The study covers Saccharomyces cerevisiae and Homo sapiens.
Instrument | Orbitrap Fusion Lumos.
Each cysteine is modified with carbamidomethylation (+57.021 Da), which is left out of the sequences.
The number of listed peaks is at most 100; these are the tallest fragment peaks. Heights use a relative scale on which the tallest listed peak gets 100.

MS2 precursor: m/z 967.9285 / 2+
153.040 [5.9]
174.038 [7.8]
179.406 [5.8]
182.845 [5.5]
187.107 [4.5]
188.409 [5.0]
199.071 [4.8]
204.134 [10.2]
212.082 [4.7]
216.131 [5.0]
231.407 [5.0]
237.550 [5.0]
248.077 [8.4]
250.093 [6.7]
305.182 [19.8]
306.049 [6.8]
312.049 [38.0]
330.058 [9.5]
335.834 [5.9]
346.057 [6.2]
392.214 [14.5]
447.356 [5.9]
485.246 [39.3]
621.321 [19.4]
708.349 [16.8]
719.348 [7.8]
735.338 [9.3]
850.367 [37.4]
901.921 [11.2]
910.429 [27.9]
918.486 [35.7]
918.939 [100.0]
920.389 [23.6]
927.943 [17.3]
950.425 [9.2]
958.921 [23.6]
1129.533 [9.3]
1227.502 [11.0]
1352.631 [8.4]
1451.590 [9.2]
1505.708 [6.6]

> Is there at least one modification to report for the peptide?
Yes, the following: phosphorylation on S8.

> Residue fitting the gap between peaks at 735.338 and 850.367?
The residue mass of aspartate (D) is 115.027, which matches the gap of 115.029.

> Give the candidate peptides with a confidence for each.
* RVNDSYDS(ph)PLSGTASTGK, very high, 99%

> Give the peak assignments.
y2 204.134 | y3 305.182 | y4 392.214 | y7 621.321 | y8 708.349 | y10 918.486 | b4 485.246 | b6 735.338 | b7 850.367 | b10 1227.502 | y2-NH3 187.107 | y14-H3PO4 1352.631 | b10-H3PO4 1129.533 | prec-H3PO4++ 918.939 | prec-H2O++ 958.921